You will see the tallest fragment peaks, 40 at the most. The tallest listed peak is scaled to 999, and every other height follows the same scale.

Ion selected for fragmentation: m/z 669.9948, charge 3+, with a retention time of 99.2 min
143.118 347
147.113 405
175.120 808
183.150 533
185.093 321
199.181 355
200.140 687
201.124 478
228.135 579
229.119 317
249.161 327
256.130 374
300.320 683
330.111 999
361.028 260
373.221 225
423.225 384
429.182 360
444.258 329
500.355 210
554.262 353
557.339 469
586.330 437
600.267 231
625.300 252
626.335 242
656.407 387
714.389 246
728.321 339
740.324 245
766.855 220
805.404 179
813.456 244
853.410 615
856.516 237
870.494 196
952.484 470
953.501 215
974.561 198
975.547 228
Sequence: NLDQEQLSQVLDAMFEK
Estimated confidence: 99%
Lower-ranked matches: none
Modified residues: none; Elemental formula: C86H138N22O31S; Calculated mass: 2006.9619 Da; Precursor error: +0.3 ppm; Matched intensity: 30%; Backbone bonds with an ion: 10 of 16; Species: Mus musculus; Precursor neutral mass: 2006.963 Da
Explained peaks:
- 147.113: y1
- 200.140: a2
- 228.135: b2
- 423.225: y3
- 554.262: y4
- 600.267: b5
- 625.300: y5
- 728.321: b6
- 740.324: y6
- 853.410: y7
- 952.484: y8

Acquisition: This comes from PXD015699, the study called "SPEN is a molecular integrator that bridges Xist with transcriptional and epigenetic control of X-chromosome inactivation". Taxon: Mus musculus. Protease: trypsin. Instrument = Q Exactive HF-X; fragmentation = HCD.